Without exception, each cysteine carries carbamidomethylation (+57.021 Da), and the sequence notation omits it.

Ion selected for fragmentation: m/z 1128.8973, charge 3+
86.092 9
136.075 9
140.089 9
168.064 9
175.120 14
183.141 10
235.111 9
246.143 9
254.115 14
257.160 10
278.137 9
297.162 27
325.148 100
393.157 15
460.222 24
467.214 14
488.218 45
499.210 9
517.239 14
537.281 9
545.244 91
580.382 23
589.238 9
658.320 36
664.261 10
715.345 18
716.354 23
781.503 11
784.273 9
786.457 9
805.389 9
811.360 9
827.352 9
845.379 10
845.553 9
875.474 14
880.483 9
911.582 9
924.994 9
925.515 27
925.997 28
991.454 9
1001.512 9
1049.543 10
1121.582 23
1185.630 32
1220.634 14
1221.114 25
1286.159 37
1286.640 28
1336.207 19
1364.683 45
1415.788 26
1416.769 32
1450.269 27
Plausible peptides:
1. (-17.03)-QAAAYGLGVMAQYGGDNYRPFCTEALPLLVR [0.90]
PTMs: cyclisation to pyroglutamate on the N-terminus; Calculated mass: 3383.6431 Da; Error: +8.0 ppm; Matched intensity: 44%; Cleavages seen: 12 of 30; Protein: Importin-5 (IPO5, O00410); Observed mass: 3383.670 Da; Residues the ladder does not order: Q1-A3, A11-D16, N17-Y18, P20-V30
Matched peaks: 175.120 = y1 | 1415.788 = y12 | 786.457 = y13++ | 924.994 = y15++ | 1220.634 = y21++ | 1286.159 = y22++ | 254.115 = b3 | 325.148 = b4 | 488.218 = b5 | 545.244 = b6 | 658.320 = b7 | 715.345 = b8 | 257.160 = y2-NH3 | 580.382 = y5-NH3 | 460.222 = a5 | 136.075 = imm(Y)

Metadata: This one is from Homo sapiens. Sample details: material: induced pluripotent stem cells; strain: 32R1-P32. Proteolysis was carried out with trypsin. The instrument in this experiment was TripleTOF 5600.